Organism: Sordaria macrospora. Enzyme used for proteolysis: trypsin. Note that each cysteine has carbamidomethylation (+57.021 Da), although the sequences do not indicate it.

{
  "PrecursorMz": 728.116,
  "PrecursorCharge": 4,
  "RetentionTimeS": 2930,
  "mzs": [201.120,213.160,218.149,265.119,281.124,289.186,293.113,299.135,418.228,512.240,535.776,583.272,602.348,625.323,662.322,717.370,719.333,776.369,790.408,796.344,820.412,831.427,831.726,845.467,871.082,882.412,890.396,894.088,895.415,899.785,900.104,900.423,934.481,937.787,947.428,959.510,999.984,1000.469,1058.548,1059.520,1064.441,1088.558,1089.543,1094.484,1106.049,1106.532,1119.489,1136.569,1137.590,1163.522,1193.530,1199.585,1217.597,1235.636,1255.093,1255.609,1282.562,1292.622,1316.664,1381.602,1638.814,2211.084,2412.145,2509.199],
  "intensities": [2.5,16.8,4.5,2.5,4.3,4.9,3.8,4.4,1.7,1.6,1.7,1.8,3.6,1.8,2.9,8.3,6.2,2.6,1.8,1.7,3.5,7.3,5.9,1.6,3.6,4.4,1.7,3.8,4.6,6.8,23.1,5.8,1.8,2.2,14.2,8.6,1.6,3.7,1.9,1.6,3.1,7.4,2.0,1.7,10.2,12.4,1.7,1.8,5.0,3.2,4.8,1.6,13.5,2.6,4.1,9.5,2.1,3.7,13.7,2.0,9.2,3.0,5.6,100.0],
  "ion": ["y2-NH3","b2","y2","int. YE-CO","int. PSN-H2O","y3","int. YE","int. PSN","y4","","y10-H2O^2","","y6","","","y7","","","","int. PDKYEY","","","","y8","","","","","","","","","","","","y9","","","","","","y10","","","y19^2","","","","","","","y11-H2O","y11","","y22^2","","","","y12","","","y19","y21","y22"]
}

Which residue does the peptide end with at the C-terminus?
K = lysine.

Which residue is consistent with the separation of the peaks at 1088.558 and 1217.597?
Observed difference: 129.039. Matching residue: glutamate (E). Residue mass: 129.043.

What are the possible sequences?
VISTPSNPDKYEYVVEENKDLAEAAK, secure, 99%

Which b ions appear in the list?
b2.